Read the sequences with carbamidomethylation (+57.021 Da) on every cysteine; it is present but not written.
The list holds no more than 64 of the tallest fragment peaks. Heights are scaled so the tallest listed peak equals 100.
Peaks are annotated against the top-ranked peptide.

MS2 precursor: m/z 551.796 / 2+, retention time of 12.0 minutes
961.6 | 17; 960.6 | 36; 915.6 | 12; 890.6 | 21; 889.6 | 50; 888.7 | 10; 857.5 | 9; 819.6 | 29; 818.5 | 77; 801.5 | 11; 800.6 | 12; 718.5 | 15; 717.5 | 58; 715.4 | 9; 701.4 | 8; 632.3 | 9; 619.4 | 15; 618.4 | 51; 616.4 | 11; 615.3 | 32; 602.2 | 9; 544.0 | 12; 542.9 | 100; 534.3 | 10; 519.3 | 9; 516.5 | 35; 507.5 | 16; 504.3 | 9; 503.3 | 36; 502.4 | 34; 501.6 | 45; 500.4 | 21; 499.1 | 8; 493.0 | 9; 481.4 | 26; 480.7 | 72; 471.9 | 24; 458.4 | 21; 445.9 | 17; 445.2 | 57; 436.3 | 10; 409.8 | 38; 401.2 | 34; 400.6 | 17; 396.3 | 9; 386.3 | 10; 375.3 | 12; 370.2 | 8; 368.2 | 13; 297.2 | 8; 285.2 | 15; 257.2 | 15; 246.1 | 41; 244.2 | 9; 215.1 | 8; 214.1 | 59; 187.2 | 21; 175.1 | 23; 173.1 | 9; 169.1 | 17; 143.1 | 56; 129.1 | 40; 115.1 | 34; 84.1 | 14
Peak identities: y1 +R (175.1) | y2 +A (246.1) | y3 +E (375.3) | y4 +K (503.3) | y5 +D (618.4) | y6 +V (717.5) | y7 +T (818.5) | y7^2 (409.8) | y8 +A (889.6) | y8^2 (445.2) | y9 +A (960.6) | y9^2 (480.7) | y10^2 +A (516.5) | b2 +AA (143.1) | b3 +A (214.1) | b4 +A (285.2) | b5 +T (386.3) | b9 (857.5) | b5-H2O (368.2) | a2 (115.1) | a4 (257.2) | precursor-H2O^2 (542.9) | y4 iso1 (504.3) | y5 iso1 (619.4) | y6 iso1 (718.5) | y7 iso1 (819.6) | y8 iso1 (890.6) | y9 iso1 (961.6)
Putative IDs: {"AAAATVDKEAR": "99%"}
Monoisotopic mass: 1101.5778 Da; Share of listed intensity explained: 63%; Taxon: Toxoplasma gondii; Neutral mass: 1101.577 Da

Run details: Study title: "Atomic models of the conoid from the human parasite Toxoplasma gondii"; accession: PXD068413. Source organism: Toxoplasma gondii. Proteolysis: trypsin. Spectrometer: Orbitrap Eclipse. Expect fragment mass errors of up to 0.5 m/z.